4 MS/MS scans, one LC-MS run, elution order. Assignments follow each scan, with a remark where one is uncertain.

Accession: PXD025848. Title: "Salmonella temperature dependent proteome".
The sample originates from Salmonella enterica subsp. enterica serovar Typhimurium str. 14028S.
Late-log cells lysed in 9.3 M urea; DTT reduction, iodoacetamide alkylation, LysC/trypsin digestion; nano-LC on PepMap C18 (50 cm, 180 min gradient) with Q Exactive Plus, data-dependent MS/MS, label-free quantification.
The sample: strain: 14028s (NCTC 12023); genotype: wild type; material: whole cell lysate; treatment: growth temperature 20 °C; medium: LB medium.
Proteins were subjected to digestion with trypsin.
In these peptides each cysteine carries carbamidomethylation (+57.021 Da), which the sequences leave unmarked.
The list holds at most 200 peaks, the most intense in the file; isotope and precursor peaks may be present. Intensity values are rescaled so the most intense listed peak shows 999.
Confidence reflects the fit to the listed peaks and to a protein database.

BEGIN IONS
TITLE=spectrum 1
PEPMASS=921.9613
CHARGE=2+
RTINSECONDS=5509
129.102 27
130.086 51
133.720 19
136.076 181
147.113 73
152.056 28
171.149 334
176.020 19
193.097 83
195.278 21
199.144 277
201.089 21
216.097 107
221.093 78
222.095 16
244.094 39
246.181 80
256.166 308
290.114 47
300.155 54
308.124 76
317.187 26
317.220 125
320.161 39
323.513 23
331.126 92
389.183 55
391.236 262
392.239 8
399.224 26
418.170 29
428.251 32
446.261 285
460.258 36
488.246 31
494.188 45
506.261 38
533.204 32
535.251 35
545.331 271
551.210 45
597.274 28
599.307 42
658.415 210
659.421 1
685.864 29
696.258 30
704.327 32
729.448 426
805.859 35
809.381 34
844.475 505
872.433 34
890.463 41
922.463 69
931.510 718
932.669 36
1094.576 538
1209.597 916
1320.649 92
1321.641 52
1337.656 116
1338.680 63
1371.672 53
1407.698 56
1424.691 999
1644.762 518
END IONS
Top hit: VVGYSQDYSN(deam)AIVEAVK
Estimated confidence: very high, 99%
Competing matches: none
Elemental formula: C82H127N19O29
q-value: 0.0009
Order taken from the database: none
Annotated peaks:
- 129.102: y1-18
- 130.086: y1-17
- 136.076: imm. Y
- 147.113: y1
- 171.149: a2
- 193.097: int(GY-28)
- 199.144: b2
- 201.089: int(EA)
- 216.097: int(SQ)
- 221.093: int(GY)
- 222.095: int(GY) iso1
- 244.094: int(QD)
- 246.181: y2
- 256.166: b3
- 290.114: int(GYS-18)
- 300.155: int(N(deam)AI)
- 308.124: int(GYS)
- 317.220: y3
- 320.161: int(VGY)
- 331.126: int(SQD)
- 399.224: int(N(deam)AIV)
- 428.251: y4-18
- 446.261: y4
- 488.246: b5-18
- 494.188: int(YSQD)
- 506.261: b5
- 545.331: y5
- 658.415: y6
- 659.421: y6 iso1
- 729.448: y7
- 844.475: y8
- 872.433: y16^2+
- 931.510: y9
- 1094.576: y10
- 1209.597: y11
- 1337.656: y12
- 1424.691: y13
- 1644.762: y15

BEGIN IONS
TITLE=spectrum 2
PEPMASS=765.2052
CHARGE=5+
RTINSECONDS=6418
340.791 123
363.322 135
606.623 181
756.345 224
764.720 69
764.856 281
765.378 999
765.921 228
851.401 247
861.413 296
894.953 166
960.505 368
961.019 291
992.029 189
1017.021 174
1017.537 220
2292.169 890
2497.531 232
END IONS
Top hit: AQSLAARFPNHLIIGSDQICVLDGEITGKPLTEEK picked at isotope +1
Estimated confidence: low, 60%
Competing matches: none
Annotated peaks:
- 894.953: y16^2+
- 960.505: b18^2+
- 2292.169: b21

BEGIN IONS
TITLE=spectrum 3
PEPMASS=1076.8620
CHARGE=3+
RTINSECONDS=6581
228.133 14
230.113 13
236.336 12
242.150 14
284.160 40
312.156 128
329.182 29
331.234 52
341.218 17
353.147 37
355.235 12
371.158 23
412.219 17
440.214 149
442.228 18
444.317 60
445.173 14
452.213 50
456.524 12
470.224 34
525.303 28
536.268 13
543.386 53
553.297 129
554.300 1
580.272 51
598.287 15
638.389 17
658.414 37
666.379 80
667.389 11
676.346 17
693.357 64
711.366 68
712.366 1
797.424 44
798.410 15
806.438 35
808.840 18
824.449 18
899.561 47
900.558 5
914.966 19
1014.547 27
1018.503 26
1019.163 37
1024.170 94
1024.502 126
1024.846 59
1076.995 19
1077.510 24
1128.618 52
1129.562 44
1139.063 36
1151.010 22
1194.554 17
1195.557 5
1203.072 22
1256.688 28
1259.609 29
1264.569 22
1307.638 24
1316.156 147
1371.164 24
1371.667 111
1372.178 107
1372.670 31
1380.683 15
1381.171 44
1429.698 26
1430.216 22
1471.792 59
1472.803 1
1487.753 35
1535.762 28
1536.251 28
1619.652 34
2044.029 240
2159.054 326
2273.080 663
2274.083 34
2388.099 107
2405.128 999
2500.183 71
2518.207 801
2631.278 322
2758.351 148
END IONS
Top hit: SAPDVQLLMN(deam)DSQNDQSKQNDQIDVLLAK
Estimated confidence: high, 90%
Competing matches: none
Elemental formula: C134H222N38O52S
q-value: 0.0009
Order taken from the database: S1-A2, P3-D4, M9-N10, S12-Q13, N14-Q16, S17-K18, N20-D21, Q22-I23, L27-K29
Annotated peaks:
- 228.133: a3
- 242.150: int(QL)
- 312.156: int(PDV)
- 331.234: y3
- 341.218: int(VQL)
- 353.147: b4-18
- 355.235: int(QLL)
- 371.158: b4
- 440.214: int(PDVQ)
- 442.228: a5
- 444.317: y4
- 452.213: b5-18
- 470.224: b5
- 543.386: y5
- 553.297: int(PDVQL)
- 554.300: int(PDVQL) iso1
- 580.272: b6-18
- 598.287: b6
- 658.414: y6
- 666.379: int(PDVQLL)
- 693.357: b7-18
- 711.366: b7
- 712.366: b7 iso1
- 806.438: b8-18
- 824.449: b8
- 899.561: y8
- 900.558: y8 iso1
- 914.966: y16^2+
- 1024.170: y27^3+
- 1024.502: y27^3+ iso1
- 1128.618: y10
- 1194.554: y21-17^2+
- 1203.072: y21^2+
- 1256.688: y11
- 1259.609: y22^2+
- 1307.638: y23-17^2+
- 1316.156: y23^2+
- 1371.164: y24-18^2+
- 1371.667: y24-17^2+
- 1372.178: y24-17^2+ iso1
- 1372.670: y24-17^2+ iso2
- 1429.698: y25^2+
- 1471.792: y13
- 1472.803: y13 iso1
- 1535.762: y27^2+
- 1536.251: y27^2+ iso1
- 2044.029: y18
- 2159.054: y19
- 2388.099: y21-17
- 2405.128: y21
- 2500.183: y22-18
- 2518.207: y22
- 2631.278: y23

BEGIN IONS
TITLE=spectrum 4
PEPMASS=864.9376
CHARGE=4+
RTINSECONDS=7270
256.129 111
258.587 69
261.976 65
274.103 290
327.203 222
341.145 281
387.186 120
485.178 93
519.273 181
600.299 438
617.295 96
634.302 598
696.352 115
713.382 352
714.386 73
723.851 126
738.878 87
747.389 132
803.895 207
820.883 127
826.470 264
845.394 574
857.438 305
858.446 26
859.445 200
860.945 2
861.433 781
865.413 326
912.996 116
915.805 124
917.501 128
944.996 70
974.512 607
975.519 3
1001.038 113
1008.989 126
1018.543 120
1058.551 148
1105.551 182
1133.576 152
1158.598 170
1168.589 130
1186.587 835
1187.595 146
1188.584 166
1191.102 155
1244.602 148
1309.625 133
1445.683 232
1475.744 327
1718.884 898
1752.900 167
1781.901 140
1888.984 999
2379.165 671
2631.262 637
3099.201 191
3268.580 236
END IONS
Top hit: SGEINVIIPSAVFDGREVQPDQMININ(deam)GSLDK
Estimated confidence: low, 45%
Competing matches: SGELNVIIPSAVFDGREVQPDQMININ(deam)GSLDK - low, 45%
Annotated peaks under the best match:
- 256.129: int(PSA)
- 274.103: b3
- 327.203: int(INV)
- 341.145: int(QPD)
- 387.186: b4
- 519.273: y5
- 600.299: b6
- 617.295: int(PSAVFD)
- 634.302: y6
- 696.352: b7-17
- 713.382: b7
- 714.386: b7 iso1
- 747.389: y7
- 826.470: b8
- 845.394: y23^3+
- 861.433: y8
- 974.512: y9
- 975.519: y9 iso1
- 1105.551: y10
- 1188.584: y21^2+
- 1445.683: y13
- 2631.262: y24